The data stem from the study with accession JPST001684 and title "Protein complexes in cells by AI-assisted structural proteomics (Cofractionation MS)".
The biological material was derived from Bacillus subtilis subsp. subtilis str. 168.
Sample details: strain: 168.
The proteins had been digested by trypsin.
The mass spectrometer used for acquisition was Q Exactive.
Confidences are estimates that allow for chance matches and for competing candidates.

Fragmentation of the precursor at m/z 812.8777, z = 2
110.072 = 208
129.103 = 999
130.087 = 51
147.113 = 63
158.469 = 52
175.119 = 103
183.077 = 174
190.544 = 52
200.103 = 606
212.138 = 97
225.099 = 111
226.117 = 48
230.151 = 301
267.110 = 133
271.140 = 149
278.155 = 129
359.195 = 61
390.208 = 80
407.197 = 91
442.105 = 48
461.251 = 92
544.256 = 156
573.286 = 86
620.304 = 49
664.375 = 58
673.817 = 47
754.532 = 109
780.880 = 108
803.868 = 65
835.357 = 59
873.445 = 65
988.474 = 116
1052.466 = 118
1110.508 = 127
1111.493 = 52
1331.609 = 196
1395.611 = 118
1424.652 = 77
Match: TKEDVDTM[+15.9949]VEAGASR
Estimated probability: 90%
Other possibilities: n/a
Calculated monoisotopic mass: 1623.7410 Da | Matched intensity: 31% | From protein: Deoxyribose-phosphate aldolase (deoC, P39121) | Protein positions: 188-202 | Protein's organism: Bacillus subtilis | Measured neutral mass: 1623.741 Da
Matched peaks: 175.119 [y1+], 212.138 [b2-H2O+], 230.151 [b2+], 359.195 [b3+], 390.208 [y4+], 461.251 [y5+], 573.286 [b5+], 780.880 [precursor-CH4SO++], 803.868 [precursor-H2O++], 873.445 [y9-CH4SO+], 988.474 [y10-CH4SO+], 1052.466 [y10+], 1331.609 [y13-CH4SO+], 1395.611 [y13+]
Likely also present: AQADKFQYQHEMK, 2+, precursor 812.38. Ions: 147.113 [y1+], 200.103 [b2+], 271.140 [b3+], 278.155 [y2+], 407.197 [y3+], 544.256 [y4+], 1110.508 [y8+]